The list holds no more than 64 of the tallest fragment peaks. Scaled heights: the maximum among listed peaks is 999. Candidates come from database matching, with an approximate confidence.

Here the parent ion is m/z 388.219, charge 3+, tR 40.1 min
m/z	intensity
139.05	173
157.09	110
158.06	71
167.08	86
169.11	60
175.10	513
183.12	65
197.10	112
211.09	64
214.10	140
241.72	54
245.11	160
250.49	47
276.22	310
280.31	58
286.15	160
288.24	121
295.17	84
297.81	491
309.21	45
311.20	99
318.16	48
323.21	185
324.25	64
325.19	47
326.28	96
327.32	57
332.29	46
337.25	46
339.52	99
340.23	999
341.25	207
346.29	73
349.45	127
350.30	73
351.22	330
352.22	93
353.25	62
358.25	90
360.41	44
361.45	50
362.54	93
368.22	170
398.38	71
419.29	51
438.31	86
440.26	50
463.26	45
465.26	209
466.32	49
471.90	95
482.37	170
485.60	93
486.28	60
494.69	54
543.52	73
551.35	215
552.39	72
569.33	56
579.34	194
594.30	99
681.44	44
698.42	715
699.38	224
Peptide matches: unidentified
Measured neutral mass: 1161.635 Da

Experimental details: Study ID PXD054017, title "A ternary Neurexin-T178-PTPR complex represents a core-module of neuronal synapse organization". Species listed for the study: Mus musculus and Rattus norvegicus. Experimental condition: material: brain membrane fraction; treatment: affinity purification with anti-PTPRS; method: Orbitrap Elite, CID top10. The proteins underwent trypsin digestion. The fragments were produced by CID. Expect fragment mass errors of up to 0.5 m/z.